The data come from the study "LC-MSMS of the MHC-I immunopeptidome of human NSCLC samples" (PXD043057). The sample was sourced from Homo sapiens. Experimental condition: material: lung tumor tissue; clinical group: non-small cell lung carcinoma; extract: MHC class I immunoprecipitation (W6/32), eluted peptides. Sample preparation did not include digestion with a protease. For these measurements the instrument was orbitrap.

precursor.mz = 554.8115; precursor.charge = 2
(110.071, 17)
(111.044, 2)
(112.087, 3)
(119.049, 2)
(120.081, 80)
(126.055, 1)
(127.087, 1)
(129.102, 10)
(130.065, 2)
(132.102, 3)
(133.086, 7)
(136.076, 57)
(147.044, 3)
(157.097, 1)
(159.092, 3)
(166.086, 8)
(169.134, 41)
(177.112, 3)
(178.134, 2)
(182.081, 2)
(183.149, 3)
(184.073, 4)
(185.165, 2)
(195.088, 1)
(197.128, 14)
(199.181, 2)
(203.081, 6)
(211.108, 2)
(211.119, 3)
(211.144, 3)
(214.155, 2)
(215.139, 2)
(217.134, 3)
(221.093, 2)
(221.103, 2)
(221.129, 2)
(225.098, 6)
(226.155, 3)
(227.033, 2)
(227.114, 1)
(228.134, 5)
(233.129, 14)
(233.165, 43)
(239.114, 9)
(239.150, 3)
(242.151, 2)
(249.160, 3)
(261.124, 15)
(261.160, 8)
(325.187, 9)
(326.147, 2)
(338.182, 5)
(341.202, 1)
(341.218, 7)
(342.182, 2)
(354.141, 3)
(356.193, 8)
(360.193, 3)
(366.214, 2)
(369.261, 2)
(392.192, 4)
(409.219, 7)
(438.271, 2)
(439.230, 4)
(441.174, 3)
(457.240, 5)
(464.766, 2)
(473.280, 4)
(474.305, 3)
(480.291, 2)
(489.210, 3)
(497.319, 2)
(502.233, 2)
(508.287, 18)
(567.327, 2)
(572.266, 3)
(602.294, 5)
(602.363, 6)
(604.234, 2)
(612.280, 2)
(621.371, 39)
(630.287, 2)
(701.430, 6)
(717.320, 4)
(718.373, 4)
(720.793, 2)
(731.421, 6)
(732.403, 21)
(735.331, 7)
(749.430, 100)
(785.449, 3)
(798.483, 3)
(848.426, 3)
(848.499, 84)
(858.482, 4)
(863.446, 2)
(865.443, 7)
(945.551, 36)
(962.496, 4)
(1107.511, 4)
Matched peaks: 166.086 = y1, 409.219 = y3, 508.287 = y4, 621.371 = y5, 749.430 = y6, 848.499 = y7, 945.551 = y8, 473.280 = y8++, 261.124 = b2, 360.193 = b3, 392.192 = y3-NH3, 731.421 = y6-H2O, 732.403 = y6-NH3, 366.214 = y6-H2O++, 464.766 = y8-NH3++, 342.182 = b3-H2O, 233.129 = a2, 169.134 = internal PV-CO, 197.128 = internal PV, 214.155 = internal QL-CO, 228.134 = internal VQ, 242.151 = internal QL, 325.187 = internal PVQ, 341.218 = internal VQL, 369.261 = internal LVR, 438.271 = internal PVQL, 497.319 = internal QLVR, 112.087 = imm. R-NH3, 120.081 = imm. F, 136.076 = imm. Y
Top candidate: YPVQLVRSF (confidence 0.99)
Modified residues: none
Monoisotopic mass: 1107.6077 Da
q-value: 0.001
Source protein: Receptor for retinol uptake STRA6 (STRA6, Q9BX79)
Position in protein: 223-231
Species: Homo sapiens
Residues whose order the peaks leave open: R7-S8